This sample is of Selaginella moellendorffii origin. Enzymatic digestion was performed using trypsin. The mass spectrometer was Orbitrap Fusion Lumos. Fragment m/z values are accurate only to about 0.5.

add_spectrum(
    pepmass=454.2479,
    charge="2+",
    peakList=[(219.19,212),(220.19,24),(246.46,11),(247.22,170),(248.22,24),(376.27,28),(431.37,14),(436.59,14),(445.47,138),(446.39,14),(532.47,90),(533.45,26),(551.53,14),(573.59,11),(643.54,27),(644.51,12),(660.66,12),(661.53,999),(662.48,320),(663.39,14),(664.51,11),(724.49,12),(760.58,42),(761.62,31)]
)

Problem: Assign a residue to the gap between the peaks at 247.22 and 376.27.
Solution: The gap is 129.05, which matches glutamate (E), residue mass 129.04.

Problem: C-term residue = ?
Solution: It is lysine (K).

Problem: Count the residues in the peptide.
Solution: 8 residues long.

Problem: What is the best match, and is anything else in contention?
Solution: FVETNGIK
Est. probability: 99%

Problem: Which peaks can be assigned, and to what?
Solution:
219.19	a2
247.22	b2
376.27	b3
445.47	prec-H2O²⁺
532.47	y5
533.45	y5 13C
643.54	y6-H2O
661.53	y6
662.48	y6 13C
760.58	y7

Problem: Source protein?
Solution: soluble epoxide hydrolase (SELMODRAFT_111571, D8S8R8), residues 11 to 18 (not unique: other genes encoding it, 1).